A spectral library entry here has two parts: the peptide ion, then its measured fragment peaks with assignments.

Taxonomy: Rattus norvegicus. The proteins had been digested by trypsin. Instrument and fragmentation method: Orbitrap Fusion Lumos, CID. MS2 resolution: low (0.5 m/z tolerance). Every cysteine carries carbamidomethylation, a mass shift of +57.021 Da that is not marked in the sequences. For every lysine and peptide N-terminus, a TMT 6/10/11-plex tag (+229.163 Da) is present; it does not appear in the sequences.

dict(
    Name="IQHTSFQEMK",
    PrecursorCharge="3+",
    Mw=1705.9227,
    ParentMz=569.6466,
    mz_values=np.array([230.23, 248.19, 273.22, 304.52, 333.24, 345.20, 346.23, 347.20, 351.96, 355.25, 362.22, 373.70, 375.42, 376.31, 380.93, 389.89, 391.53, 398.71, 429.40, 449.41, 456.40, 458.12, 463.24, 463.97, 464.85, 471.36, 472.35, 473.34, 478.63, 480.87, 487.65, 490.96, 504.36, 507.28, 508.29, 514.00, 514.99, 521.08, 522.45, 526.58, 527.31, 536.35, 537.46, 543.21, 546.23, 547.69, 548.67, 550.35, 552.25, 553.59, 557.00, 557.83, 560.56, 563.75, 587.08, 591.95, 600.97, 602.07, 608.36, 609.45, 617.42, 618.38, 619.35, 625.90, 634.36, 635.32, 636.30, 637.26, 645.46, 652.30, 655.02, 666.33, 667.14, 682.93, 699.20, 702.49, 706.67, 707.68, 709.55, 748.51, 764.44, 766.68, 774.60, 775.52, 792.47, 793.45, 794.44, 796.48, 809.46, 837.41, 908.55, 909.55, 911.57, 943.53, 979.64, 980.47, 981.51, 982.52, 983.49, 998.63]),
    intensity_values=np.array([0.145, 0.042, 0.037, 0.058, 0.050, 0.351, 0.167, 0.037, 0.087, 0.127, 0.054, 0.091, 0.062, 0.399, 0.038, 0.236, 0.089, 0.152, 0.084, 0.067, 0.101, 0.112, 0.140, 0.090, 0.101, 0.082, 0.065, 0.074, 0.182, 0.048, 0.060, 0.035, 0.060, 0.366, 0.047, 0.070, 0.046, 0.083, 0.084, 0.080, 0.064, 0.483, 0.230, 0.045, 0.035, 0.054, 0.218, 0.035, 0.086, 0.125, 0.042, 0.399, 0.208, 1.000, 0.049, 0.105, 0.654, 0.080, 0.112, 0.058, 0.058, 0.041, 0.041, 0.051, 0.068, 0.042, 0.384, 0.046, 0.047, 0.036, 0.047, 0.105, 0.066, 0.052, 0.060, 0.035, 0.228, 0.139, 0.065, 0.102, 0.169, 0.036, 0.066, 0.080, 0.152, 0.351, 0.074, 0.069, 0.046, 0.051, 0.065, 0.054, 0.110, 0.061, 0.172, 0.270, 0.183, 0.054, 0.098, 0.064]),
    label=["", "", "", "", "", "", "", "", "", "b4 2+", "", "", "", "y1", "", "b5-H2O 2+", "", "b5 2+", "", "", "y5 2+", "", "b6-H2O 2+", "", "", "b2", "", "", "", "", "", "", "", "y2", "y2 isotope", "", "", "", "", "", "", "b7 2+", "", "", "", "", "", "y7 2+", "", "", "", "", "", "parent-H2O 3+", "", "b8-H2O 2+", "b8 2+", "", "b3", "b3 isotope", "", "", "", "", "", "", "y3", "y3 isotope", "", "", "", "b9 2+", "", "y9 2+", "", "", "", "", "b4", "", "y4", "", "", "", "", "", "", "b5", "", "", "", "", "y5", "b6", "", "", "", "", "", "y6"]
)
Confidence: 0.99

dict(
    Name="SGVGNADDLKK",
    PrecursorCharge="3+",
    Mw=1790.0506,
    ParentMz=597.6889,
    mz_values=np.array([230.24, 272.33, 344.24, 376.28, 423.92, 424.75, 426.25, 440.61, 442.53, 455.74, 472.48, 473.21, 474.55, 475.18, 479.55, 480.19, 481.51, 485.07, 504.39, 505.38, 506.09, 507.45, 515.50, 517.86, 519.58, 531.36, 532.59, 538.90, 539.90, 544.61, 545.53, 546.69, 548.42, 551.49, 552.48, 554.45, 555.60, 565.90, 567.03, 568.03, 570.54, 574.87, 576.55, 578.65, 580.26, 581.46, 582.33, 583.06, 586.29, 587.49, 588.66, 589.38, 592.18, 605.06, 606.12, 608.13, 622.48, 623.40, 640.10, 652.32, 660.14, 672.37, 682.38, 689.44, 690.44, 691.39, 708.53, 709.61, 716.16, 717.33, 718.57, 724.43, 735.50, 738.06, 739.03, 745.58, 754.58, 769.69, 781.56, 782.45, 806.54, 807.77, 808.73, 809.73, 810.52, 817.29, 818.20, 819.10, 820.27, 830.42, 831.52, 832.52, 848.38, 852.50, 945.43, 946.38, 966.43, 1036.61, 1037.55, 1039.49]),
    intensity_values=np.array([0.094, 0.032, 0.035, 0.085, 1.000, 0.035, 0.029, 0.039, 0.033, 0.024, 0.050, 0.045, 0.136, 0.032, 0.038, 0.045, 0.667, 0.029, 0.028, 0.041, 0.026, 0.036, 0.026, 0.028, 0.026, 0.030, 0.031, 0.072, 0.035, 0.082, 0.079, 0.029, 0.039, 0.027, 0.048, 0.044, 0.025, 0.560, 0.031, 0.026, 0.040, 0.039, 0.302, 0.043, 0.048, 0.069, 0.027, 0.098, 0.048, 0.047, 0.076, 0.139, 0.254, 0.031, 0.028, 0.025, 0.035, 0.043, 0.046, 0.052, 0.126, 0.034, 0.033, 0.054, 0.027, 0.060, 0.066, 0.052, 0.024, 0.090, 0.025, 0.042, 0.036, 0.147, 0.029, 0.038, 0.029, 0.063, 0.228, 0.052, 0.034, 0.048, 0.096, 0.112, 0.083, 0.390, 0.718, 0.565, 0.051, 0.255, 0.083, 0.024, 0.029, 0.028, 0.287, 0.159, 0.048, 0.060, 0.095, 0.031]),
    label=["", "", "", "y1", "y3 2+", "", "", "", "", "", "", "", "", "", "", "", "y4 2+", "", "", "", "", "", "", "", "", "", "", "", "", "", "", "", "", "", "", "", "", "", "", "", "", "", "", "", "", "", "", "", "", "", "", "", "", "", "", "", "", "", "", "", "y8 2+", "", "", "", "", "", "", "", "", "", "", "", "", "y10 2+", "", "", "", "", "", "", "", "", "", "", "", "", "", "", "", "b7", "b7 isotope", "", "", "", "b8", "b8 isotope", "", "", "", ""]
)
Confidence: 0.98

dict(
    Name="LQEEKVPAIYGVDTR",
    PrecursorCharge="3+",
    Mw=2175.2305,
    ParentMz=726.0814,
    mz_values=np.array([276.16, 277.27, 506.17, 543.68, 544.36, 557.10, 579.51, 593.51, 600.30, 627.51, 628.30, 634.62, 640.25, 644.23, 656.50, 663.71, 665.80, 675.31, 676.24, 677.25, 677.91, 694.39, 698.25, 704.95, 705.87, 708.52, 709.29, 710.52, 711.57, 712.44, 714.39, 715.36, 716.31, 717.48, 719.34, 720.32, 734.21, 762.08, 776.30, 777.37, 789.06, 815.59, 816.38, 823.34, 835.24, 836.00, 844.23, 880.25, 893.73, 908.62, 917.59, 941.95, 951.33, 953.03, 957.87, 974.21, 987.34, 991.48, 992.55, 1000.79, 1001.58, 1009.82, 1010.76, 1011.66, 1172.59, 1185.81, 1186.77]),
    intensity_values=np.array([0.145, 0.011, 0.013, 0.053, 0.025, 0.011, 0.042, 0.131, 0.018, 0.023, 0.033, 0.016, 0.011, 0.010, 0.018, 0.018, 0.029, 0.023, 0.023, 0.033, 0.031, 0.034, 0.011, 0.132, 0.018, 0.024, 0.013, 0.073, 0.020, 0.017, 0.024, 0.010, 0.022, 0.074, 0.041, 0.033, 0.067, 0.014, 0.026, 0.018, 0.025, 0.047, 0.013, 0.014, 0.043, 0.038, 0.036, 0.010, 0.045, 0.012, 0.044, 0.024, 1.000, 0.016, 0.011, 0.028, 0.018, 0.079, 0.040, 0.012, 0.015, 0.101, 0.031, 0.025, 0.018, 0.023, 0.015]),
    label=["y2", "", "", "", "", "", "", "b6 2+", "", "", "", "", "", "", "", "", "", "", "", "", "", "", "", "", "", "", "", "y6", "y6 isotope", "", "", "", "", "", "", "", "b9 2+", "", "", "", "y12 2+", "b10 2+", "", "", "", "", "", "", "b12 2+", "", "y14 2+", "", "b13 2+", "", "", "", "", "y9", "y9 isotope", "", "", "", "", "", "", "b6", "b6 isotope"]
)
Confidence: 0.99